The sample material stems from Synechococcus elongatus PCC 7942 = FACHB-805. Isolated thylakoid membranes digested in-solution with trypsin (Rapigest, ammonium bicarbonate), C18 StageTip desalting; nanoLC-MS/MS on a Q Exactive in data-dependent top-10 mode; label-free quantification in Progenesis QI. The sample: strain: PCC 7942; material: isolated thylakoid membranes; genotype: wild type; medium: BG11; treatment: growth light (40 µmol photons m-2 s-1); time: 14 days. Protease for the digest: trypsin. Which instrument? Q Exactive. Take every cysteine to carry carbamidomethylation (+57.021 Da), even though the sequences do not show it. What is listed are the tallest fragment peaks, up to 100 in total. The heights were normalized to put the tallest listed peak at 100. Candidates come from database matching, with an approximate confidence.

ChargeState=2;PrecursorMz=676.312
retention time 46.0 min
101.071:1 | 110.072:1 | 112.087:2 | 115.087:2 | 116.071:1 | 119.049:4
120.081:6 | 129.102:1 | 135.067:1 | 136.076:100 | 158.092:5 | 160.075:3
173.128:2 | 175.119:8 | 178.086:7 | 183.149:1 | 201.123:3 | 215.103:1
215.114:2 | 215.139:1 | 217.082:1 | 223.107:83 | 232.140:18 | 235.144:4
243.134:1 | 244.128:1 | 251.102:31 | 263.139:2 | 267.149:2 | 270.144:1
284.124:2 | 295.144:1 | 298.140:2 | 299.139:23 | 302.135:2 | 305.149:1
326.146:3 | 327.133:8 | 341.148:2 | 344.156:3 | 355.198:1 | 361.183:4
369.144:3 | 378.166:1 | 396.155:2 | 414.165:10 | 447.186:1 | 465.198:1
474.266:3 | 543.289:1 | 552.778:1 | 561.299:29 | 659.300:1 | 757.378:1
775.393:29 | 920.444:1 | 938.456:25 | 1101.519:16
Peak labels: immonium R-17 = 112.09, immonium Y = 136.08, y(1)-17 = 158.09, int SI-28 = 173.13, y(1) = 175.12, int SI = 201.12, int VD = 215.10, y(2)-17 = 215.11, int IE-28 = 215.14, a(2) = 223.11, y(2) = 232.14, int YV-28 = 235.14, int IE = 243.13, b(2) = 251.10, int YV = 263.14, int VDS-18 = 284.12, int YY-28 = 299.14, int VDS = 302.14, int YY = 327.13, y(3)-17 = 344.16, y(3) = 361.18, int YVD = 378.17, b(3)-18 = 396.16, b(3) = 414.17, int YVDS = 465.20, y(4) = 474.27, y(5)-18 = 543.29, y(5) = 561.30, y(6)-17 = 659.30, y(7)-18 = 757.38, y(7) = 775.39, y(8)-18 = 920.44, y(8) = 938.46, y(9) = 1101.52
First choice: SYYYVDSIEGR (confidence 99%)
Theoretical neutral mass: 1350.6092 Da; Share of listed intensity explained: 90%; Neutral mass: 1350.609 Da